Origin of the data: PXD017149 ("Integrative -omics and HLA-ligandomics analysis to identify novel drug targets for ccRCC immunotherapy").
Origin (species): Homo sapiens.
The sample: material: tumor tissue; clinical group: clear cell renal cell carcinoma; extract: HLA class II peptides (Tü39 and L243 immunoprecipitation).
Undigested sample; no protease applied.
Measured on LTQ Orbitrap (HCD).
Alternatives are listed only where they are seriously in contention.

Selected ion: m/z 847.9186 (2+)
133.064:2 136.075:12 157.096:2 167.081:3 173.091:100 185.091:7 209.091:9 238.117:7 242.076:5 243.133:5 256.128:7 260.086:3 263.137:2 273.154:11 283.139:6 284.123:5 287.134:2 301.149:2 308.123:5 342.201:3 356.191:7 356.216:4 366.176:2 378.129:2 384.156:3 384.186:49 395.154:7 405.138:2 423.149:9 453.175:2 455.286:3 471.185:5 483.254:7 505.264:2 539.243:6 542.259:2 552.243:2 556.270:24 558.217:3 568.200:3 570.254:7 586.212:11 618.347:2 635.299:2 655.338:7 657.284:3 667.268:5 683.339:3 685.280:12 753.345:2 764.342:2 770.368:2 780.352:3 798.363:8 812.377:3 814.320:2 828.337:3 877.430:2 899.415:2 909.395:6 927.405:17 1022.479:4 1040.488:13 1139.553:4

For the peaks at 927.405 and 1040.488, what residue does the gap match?
The spacing comes out at 113.083. That corresponds to leucine or isoleucine (L/I), residue mass 113.084.

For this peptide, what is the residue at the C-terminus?
Glycine, G.

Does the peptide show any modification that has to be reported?
No reportable modification.

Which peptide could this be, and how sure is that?
DSGYYVLELVPSAQPG, probability 0.99

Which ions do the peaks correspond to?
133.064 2 unassigned
136.075 12 Y immonium
157.096 2 internal PS-CO
167.081 3 internal PS-H2O
173.091 100 y2
185.091 7 internal PS
209.091 9 unassigned
238.117 7 internal PSA-H2O
242.076 5 b3-H2O
243.133 5 internal LE
256.128 7 internal PSA
260.086 3 b3
263.137 2 internal YV
273.154 11 unassigned
283.139 6 y3-H2O
284.123 5 y3-NH3
287.134 2 internal SAQ
301.149 2 y3
308.123 5 internal SGY
342.201 3 internal VLE
356.191 7 unassigned
356.216 4 internal LEL
366.176 2 unassigned
378.129 2 unassigned
384.156 3 internal GYY
384.186 49 internal PSAQ
395.154 7 a4
405.138 2 b4-H2O
423.149 9 b4
453.175 2 unassigned
455.286 3 internal VLEL
471.185 5 internal SGYY
483.254 7 unassigned
505.264 2 internal YVLE
539.243 6 y6-NH3
542.259 2 unassigned
552.243 2 unassigned
556.270 24 y6
558.217 3 a5
568.200 3 b5-H2O
570.254 7 unassigned
586.212 11 b5
618.347 2 unassigned
635.299 2 unassigned
655.338 7 y7
657.284 3 a6
667.268 5 b6-H2O
683.339 3 unassigned
685.280 12 b6
753.345 2 unassigned
764.342 2 unassigned
770.368 2 a7
780.352 3 b7-H2O
798.363 8 b7
812.377 3 unassigned
814.320 2 unassigned
828.337 3 unassigned
877.430 2 unassigned
899.415 2 a8
909.395 6 b8-H2O
927.405 17 b8
1022.479 4 b9-H2O
1040.488 13 b9
1139.553 4 b10

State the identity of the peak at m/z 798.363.
The signal at m/z 798.363 corresponds to b7, namely the first 7 residues (DSGYYVL), charge 1+.

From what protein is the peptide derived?
von Willebrand factor A domain-containing protein 1 (VWA1, Q6PCB0), residues 239 to 254.

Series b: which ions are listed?
b3, b4, b5, b6, b7, b8, b9 and b10.

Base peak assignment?
m/z 173.091 represents y2, namely the last 2 residues (PG), charge 1+.